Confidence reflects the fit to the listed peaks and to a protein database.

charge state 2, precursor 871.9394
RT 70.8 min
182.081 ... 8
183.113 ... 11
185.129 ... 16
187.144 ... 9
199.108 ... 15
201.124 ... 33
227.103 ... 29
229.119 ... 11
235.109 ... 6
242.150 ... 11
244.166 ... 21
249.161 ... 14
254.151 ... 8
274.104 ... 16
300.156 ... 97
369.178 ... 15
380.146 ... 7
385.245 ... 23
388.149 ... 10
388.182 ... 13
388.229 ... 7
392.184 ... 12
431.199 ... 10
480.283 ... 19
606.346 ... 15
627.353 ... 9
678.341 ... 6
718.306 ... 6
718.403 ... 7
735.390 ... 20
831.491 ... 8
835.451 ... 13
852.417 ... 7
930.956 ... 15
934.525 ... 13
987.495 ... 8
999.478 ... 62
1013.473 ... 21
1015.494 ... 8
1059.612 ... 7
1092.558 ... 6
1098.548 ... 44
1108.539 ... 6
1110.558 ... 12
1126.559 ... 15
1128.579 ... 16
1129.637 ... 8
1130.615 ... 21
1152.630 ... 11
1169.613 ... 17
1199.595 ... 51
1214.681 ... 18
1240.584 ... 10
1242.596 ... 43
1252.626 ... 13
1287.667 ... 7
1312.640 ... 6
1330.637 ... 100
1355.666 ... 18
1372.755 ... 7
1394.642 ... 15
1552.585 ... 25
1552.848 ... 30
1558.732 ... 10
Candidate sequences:
#1 LADIMTVEENFGYLK, probability 99%
PTMs: none | Calculated monoisotopic mass: 1741.8597 Da | Share of listed intensity explained: 35% | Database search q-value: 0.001 | From protein: Ornithine carbamoyltransferase (argI, A0A0B7GUI7) | Specificity: one end was not made by the enzyme | Order taken from the database: L1-A2, E8-N10, G12-K15
Identified fragments:
185.129	b2+
300.156	b3+
431.199	internal ADIM
480.283	y4+
627.353	y5+
999.478	y8+
1098.548	y9+
1199.595	y10+
1330.637	y11+

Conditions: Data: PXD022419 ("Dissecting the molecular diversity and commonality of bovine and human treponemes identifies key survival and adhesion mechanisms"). Conditions of this sample: organism: Treponema phagedenis; material: cell pellet. Digestion of the proteins employed trypsin. Instrument = Q Exactive.